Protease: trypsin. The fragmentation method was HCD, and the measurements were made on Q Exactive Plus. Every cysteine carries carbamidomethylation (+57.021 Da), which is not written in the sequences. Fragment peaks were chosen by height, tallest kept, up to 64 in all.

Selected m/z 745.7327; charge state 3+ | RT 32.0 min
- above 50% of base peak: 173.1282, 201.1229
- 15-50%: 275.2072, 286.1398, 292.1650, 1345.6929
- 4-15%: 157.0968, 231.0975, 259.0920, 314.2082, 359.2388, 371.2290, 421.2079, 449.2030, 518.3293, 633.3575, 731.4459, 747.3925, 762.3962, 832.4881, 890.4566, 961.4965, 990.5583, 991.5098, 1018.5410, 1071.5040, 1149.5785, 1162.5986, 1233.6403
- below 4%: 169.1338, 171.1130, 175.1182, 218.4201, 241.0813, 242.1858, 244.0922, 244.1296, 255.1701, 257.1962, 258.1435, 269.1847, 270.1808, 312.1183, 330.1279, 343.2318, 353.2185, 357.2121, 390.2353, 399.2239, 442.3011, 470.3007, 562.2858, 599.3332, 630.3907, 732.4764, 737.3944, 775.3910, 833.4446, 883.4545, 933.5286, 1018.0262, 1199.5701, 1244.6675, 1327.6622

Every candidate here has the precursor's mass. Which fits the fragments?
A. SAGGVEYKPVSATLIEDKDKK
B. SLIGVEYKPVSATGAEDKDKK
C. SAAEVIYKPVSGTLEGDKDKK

Selected: B, SLIGVEYKPVSATGAEDKDKK. Matches among the b and y ions: 6 for A, 20 for B and 4 for C.

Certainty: 99%
Fragment matches: 173.1282 = a2 | 201.1229 = b2 | 1345.6929 = y13 | 275.2072 = y2 | 292.1650 = internal YK | 286.1398 = internal GVE | 890.4566 = y8 | 371.2290 = b4 | 991.5098 = y9 | 314.2082 = b3 | 157.0968 = internal GV | 518.3293 = y4 | 961.4965 = y18 2+ | 449.2030 = internal GVEY | 421.2079 = internal EYK | 762.3962 = b7 | 1149.5785 = y11 | 633.3575 = y5 | 257.1962 = y2-H2O | 1327.6622 = y13-H2O | 883.4545 = y16 2+ | 390.2353 = y3 | 442.3011 = a5 | 171.1130 = internal IG | 343.2318 = a4 | 737.3944 = b15 2+ | 353.2185 = b4-H2O | 258.1435 = internal VSA | 470.3007 = b5 | 399.2239 = internal IGVE | 833.4446 = y7 | 244.1296 = internal DK | 599.3332 = b6 | 1244.6675 = b12 | 270.1808 = internal IGV | 1018.0262 = y19 2+